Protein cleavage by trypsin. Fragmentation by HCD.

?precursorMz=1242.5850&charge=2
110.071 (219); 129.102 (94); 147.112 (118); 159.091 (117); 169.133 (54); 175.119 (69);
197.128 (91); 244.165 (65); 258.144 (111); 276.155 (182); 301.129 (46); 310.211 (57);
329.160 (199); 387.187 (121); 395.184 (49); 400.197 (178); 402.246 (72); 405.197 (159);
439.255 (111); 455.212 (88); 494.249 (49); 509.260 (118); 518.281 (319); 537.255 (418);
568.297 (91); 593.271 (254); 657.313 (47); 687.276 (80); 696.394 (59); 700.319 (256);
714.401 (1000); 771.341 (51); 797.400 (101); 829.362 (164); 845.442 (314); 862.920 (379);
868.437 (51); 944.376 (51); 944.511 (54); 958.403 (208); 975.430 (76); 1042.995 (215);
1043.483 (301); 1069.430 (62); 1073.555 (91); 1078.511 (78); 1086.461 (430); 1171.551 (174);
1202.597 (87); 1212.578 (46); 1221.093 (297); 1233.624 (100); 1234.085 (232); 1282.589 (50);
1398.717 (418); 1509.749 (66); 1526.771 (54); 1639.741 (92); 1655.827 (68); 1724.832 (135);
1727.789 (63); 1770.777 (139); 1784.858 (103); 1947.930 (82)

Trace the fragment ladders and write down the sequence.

The precursor's neutral mass is 2483.155 Da, given m/z 1242.5850 and charge 2+.

y fragments, read from the C-terminus, starting with one water and one proton (19.018):
y1 147.112: +128.094 = K
y2 276.155: +129.043 = E
y3 405.197: +129.042 = E
y4 518.281: +113.084 = L/I
y6 714.401: +196.120 = perhaps P + V (order unknown)
y7 845.442: +131.041 = M
y8 944.511: +99.069 = V
y9 1073.555: +129.044 = E
y10 1202.597: +129.042 = E
y12 1398.717: +196.120 = perhaps P + V (order unknown)
y13 1526.771: +128.054 = Q
y14 1655.827: +129.056 = E
y15 1784.858: +129.031 = E
y16 1947.930: +163.072 = Y
Remainder from the last y ion to MH+: 536.23 = a stretch that the mass alone does not identify

b ions, from the N-terminus, starting at a proton (1.007):
b 329.160: +328.153 = a stretch that the mass alone does not identify
b 400.197: +71.037 = A
b 537.255: +137.058 = H
b 700.319: +163.064 = Y
b 829.362: +129.043 = E
b 958.403: +129.041 = E
b 1086.461: +128.058 = Q
b 1282.589: +196.128 = perhaps P + V (order unknown)
b 1639.741: +357.152 = a stretch that the mass alone does not identify
b 1770.777: +131.036 = M

So far the sequence reads (328.153 Da)AHYEEQ(196.128 Da)EEVM(196.120 Da)LEEK, with masses in place of the unread parts. L is written for L/I.

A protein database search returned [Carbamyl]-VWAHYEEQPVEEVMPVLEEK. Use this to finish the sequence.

The gap of 328.153 is [Carbamyl]-VW, calculated 328.154.
The gap of 196.128 is PV, calculated 196.121.
The gap of 196.120 is PV, calculated 196.121.
The whole peptide comes to 2483.168 Da, against 2483.155 measured.

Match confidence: almost certain, 99%
Annotation: 147.112 y1, 276.155 y2, 405.197 y3, 518.281 y4, 714.401 y6, 845.442 y7, 944.511 y8, 1073.555 y9, 1202.597 y10, 1398.717 y12, 1526.771 y13, 1655.827 y14, 1784.858 y15, 1947.930 y16, 1042.995 y17(2+), 1078.511 y18(2+), 1171.551 y19(2+), 329.160 b2, 400.197 b3, 537.255 b4, 700.319 b5, 829.362 b6, 958.403 b7, 1086.461 b8, 1282.589 b10, 1639.741 b13, 1770.777 b14, 129.102 y1-18, 258.144 y2-18, 387.187 y3-18, 696.394 y6-18, 1509.749 y13-17, 1069.430 b8-17, 975.430 b16-17(2+), 509.260 a4, 1234.085 precursor-17(2+), 169.133 PV-28 internal, 197.128 PV internal, 301.129 HY internal, 310.211 PVL internal, 395.184 WAH internal, 439.255 PVLE internal, 455.212 PVEE internal, 568.297 PVLEE internal, 110.071 Imm-H, 159.091 Imm-W